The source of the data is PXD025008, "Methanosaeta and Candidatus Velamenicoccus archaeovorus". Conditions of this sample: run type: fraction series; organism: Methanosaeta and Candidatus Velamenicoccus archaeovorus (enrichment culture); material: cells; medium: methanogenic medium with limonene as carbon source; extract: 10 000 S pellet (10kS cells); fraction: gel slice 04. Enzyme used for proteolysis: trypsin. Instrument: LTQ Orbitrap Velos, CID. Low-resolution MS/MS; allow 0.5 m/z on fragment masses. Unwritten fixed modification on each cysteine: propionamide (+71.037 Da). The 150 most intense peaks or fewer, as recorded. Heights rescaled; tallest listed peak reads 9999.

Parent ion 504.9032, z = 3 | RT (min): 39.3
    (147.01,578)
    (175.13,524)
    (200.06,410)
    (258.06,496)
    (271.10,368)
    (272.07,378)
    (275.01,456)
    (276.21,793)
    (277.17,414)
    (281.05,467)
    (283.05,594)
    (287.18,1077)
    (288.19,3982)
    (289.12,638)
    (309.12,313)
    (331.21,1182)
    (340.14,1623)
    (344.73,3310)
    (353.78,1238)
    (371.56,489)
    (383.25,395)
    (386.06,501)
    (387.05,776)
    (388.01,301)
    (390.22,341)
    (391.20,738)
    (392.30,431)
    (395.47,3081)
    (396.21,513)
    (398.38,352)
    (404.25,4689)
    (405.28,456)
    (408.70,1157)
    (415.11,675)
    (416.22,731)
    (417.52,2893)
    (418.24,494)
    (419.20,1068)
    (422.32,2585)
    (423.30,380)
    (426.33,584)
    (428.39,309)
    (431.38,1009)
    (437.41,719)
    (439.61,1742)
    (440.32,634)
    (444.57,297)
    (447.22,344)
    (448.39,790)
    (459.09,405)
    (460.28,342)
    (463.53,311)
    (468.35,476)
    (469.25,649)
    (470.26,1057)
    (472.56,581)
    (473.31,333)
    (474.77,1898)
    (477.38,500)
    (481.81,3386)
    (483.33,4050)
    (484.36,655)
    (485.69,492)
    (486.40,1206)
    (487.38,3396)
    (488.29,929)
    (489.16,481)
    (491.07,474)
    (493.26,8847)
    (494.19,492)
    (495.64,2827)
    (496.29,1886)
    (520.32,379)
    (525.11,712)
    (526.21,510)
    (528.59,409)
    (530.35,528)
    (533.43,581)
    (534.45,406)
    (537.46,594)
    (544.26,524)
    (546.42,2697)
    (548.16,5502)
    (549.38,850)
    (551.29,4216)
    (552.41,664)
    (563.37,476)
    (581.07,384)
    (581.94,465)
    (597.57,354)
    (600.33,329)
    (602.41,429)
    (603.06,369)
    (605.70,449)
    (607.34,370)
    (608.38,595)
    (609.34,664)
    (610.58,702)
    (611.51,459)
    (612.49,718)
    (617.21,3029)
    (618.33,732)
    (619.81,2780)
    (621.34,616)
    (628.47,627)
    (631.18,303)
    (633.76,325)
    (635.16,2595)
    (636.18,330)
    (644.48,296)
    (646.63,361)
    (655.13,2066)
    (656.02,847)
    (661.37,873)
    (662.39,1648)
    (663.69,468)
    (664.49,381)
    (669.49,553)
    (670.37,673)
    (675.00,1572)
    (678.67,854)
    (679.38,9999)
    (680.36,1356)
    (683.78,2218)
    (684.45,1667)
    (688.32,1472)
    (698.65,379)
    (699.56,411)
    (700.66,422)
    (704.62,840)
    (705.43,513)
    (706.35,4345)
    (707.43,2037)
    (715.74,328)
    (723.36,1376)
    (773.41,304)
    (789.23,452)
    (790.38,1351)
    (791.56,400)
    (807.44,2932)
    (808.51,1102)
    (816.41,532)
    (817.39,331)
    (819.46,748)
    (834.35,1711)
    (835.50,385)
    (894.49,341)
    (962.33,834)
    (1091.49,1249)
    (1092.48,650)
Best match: VGDFESAQQEFQK (99%)
Mods: none
Molecular formula: C66H97N17O24
Theoretical neutral mass: 1511.6892 Da
Cleavages seen: 10 of 12
Measured neutral mass: 1511.688 Da
Order not shown by the fragments: V1-D3
Annotated peaks:
m/z 422.32: y3
m/z 551.29: y4
m/z 679.38: y5
m/z 807.44: y6
m/z 439.61: y7++
m/z 483.33: y8++
m/z 272.07: b3
m/z 419.20: b4
m/z 635.16: b6
m/z 706.35: b7
m/z 353.78: b7++
m/z 834.35: b8
m/z 962.33: b9
m/z 481.81: b9++
m/z 1091.49: b10
m/z 546.42: b10++
m/z 619.81: b11++
m/z 683.78: b12++
m/z 661.37: y5-H2O
m/z 662.39: y5-NH3
m/z 790.38: y6-NH3
m/z 688.32: b7-H2O
m/z 344.73: b7-H2O++
m/z 408.70: b8-H2O++
m/z 675.00: b12-H2O++
m/z 404.25: y6++ or y3-H2O
m/z 548.16: y9++ or b5
m/z 423.30: y3 13C
m/z 552.41: y4 13C
m/z 636.18: b6 13C
m/z 680.36: y5 13C
m/z 791.56: y6-NH3 13C
m/z 808.51: y6 13C
m/z 835.50: b8 13C
m/z 1092.48: b10 13C